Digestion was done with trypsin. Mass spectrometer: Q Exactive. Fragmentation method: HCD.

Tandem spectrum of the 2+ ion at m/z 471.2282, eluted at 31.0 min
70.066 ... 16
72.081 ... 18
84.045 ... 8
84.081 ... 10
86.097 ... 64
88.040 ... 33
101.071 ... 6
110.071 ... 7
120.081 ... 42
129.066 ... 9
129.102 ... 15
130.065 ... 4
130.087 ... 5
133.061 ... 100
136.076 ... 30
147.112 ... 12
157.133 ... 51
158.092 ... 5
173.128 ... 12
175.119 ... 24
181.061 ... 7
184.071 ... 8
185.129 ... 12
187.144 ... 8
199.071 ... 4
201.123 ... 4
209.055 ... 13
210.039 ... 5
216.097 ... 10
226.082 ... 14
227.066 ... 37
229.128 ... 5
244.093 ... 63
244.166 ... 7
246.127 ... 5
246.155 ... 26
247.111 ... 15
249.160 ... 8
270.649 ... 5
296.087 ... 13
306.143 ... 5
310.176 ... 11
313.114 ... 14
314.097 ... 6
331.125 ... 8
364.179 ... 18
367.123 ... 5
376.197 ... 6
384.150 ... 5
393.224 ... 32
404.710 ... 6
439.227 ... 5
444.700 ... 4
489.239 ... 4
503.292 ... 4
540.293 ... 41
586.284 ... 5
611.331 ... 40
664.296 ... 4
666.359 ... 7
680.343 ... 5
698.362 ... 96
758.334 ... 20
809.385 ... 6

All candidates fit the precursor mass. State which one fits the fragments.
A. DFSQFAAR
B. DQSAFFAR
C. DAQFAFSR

Answer: B, DQSAFFAR.

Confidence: near certain
Fragment assignments:
84.05 → Imm-Q-NH3
88.04 → a1
101.07 → Imm-Q
120.08 → Imm-F
158.09 → y1-NH3
175.12 → y1
216.10 → a2
226.08 → b2-H2O
227.07 → b2-NH3
229.13 → y2-NH3
244.09 → b2
246.16 → y2
270.65 → y4++
306.14 → int SAF
313.11 → b3-H2O
314.10 → b3-NH3
331.13 → b3
376.20 → y3-NH3
384.15 → b4-H2O
393.22 → y3
404.71 → y7-H2O++
540.29 → y4
611.33 → y5
698.36 → y6